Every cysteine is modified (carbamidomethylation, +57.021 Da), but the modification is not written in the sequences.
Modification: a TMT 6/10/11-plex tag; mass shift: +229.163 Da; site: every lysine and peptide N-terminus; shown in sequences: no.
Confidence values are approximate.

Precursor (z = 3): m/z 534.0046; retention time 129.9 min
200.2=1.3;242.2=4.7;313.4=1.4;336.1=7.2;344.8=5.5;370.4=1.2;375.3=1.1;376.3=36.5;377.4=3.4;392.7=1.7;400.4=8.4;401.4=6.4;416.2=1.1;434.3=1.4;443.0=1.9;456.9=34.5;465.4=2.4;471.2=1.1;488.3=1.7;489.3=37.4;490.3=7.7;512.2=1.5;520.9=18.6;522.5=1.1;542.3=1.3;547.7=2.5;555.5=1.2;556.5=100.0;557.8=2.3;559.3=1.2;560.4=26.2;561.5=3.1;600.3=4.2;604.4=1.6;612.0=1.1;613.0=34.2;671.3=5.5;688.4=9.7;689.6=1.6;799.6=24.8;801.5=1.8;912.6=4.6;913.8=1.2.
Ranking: {"WLAAQLQALK": "99%"}
Modifications: only the fixed ones
Molecular formula: C70[13C]8H128N16[15N]2O17
Calculated monoisotopic mass: 1598.9914 Da
Precursor error: +0.4 ppm
Cleavages seen: 7 of 9
Measured neutral mass: 1598.992 Da
Identified fragments: 344.8 is y4^2+, 376.3 is y1, 377.4 is y1 M+1, 400.4 is b5^2+, 456.9 is b6^2+, 465.4 is y6^2+, 489.3 is y2, 490.3 is y2 M+1, 520.9 is b7^2+, 556.5 is b8^2+, 560.4 is y3, 561.5 is y3 M+1, 600.3 is b3, 613.0 is b9^2+, 671.3 is b4, 688.4 is y4, 799.6 is b5, 801.5 is y5, 912.6 is b6

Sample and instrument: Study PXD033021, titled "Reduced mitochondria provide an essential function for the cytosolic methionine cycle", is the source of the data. The sample was sourced from Paratrimastix pyriformis. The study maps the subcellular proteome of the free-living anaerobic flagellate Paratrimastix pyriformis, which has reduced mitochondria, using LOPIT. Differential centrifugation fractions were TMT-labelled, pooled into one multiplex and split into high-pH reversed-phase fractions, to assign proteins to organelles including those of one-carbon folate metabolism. Sample conditions: material: cells; tmt channels: differential centrifugation subcellular fractions (LOPIT). Enzymatic digestion was performed using trypsin. Instrument = Orbitrap Fusion; fragmentation = CID. Low-resolution MS/MS; allow 0.5 m/z on fragment masses.